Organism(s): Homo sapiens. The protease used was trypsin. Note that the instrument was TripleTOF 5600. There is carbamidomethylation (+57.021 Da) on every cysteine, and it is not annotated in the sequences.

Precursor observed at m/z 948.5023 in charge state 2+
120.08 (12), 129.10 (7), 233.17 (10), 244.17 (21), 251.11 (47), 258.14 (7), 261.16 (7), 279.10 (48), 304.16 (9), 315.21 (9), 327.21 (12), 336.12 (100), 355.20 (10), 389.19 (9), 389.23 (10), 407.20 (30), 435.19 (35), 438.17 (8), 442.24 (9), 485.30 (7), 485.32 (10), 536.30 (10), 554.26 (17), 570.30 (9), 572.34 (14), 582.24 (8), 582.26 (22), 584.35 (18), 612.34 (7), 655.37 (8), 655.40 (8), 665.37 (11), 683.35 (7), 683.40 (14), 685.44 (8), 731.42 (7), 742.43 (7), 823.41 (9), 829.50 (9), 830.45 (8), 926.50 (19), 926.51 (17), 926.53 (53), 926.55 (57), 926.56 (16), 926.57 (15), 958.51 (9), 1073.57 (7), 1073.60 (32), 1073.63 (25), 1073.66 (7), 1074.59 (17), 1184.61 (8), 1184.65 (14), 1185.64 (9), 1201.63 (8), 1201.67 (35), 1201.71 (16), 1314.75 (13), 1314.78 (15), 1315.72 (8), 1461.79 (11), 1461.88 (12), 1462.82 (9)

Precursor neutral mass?
Computed: 1894.990 Da. Method: (m/z − 1.00728) × 2.

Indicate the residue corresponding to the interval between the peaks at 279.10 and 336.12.
The two peaks differ by 57.02; this matches glycine (G), residue mass 57.02.

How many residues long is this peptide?
Residue count: 18.

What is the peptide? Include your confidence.
DYGVFIQFPSGLSGLAPK
Confidence in the match: secure, 99%

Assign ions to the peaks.
120.08,Imm-F
129.10,y(1)-H2O
244.17,y(2)
251.11,a(2)
279.10,b(2)
336.12,b(3)
355.20,internal PSGL
407.20,a(4)
435.19,b(4)
442.24,internal PSGLS
485.30,y(5)
554.26,a(5)
572.34,y(6)
582.26,b(5)
685.44,y(7)
731.42,y(14)²⁺
742.43,y(8)
823.41,b(7)
829.50,y(9)
926.53,y(10)
1073.60,y(11)
1184.61,y(12)-NH3
1201.67,y(12)
1314.75,y(13)
1461.79,y(14)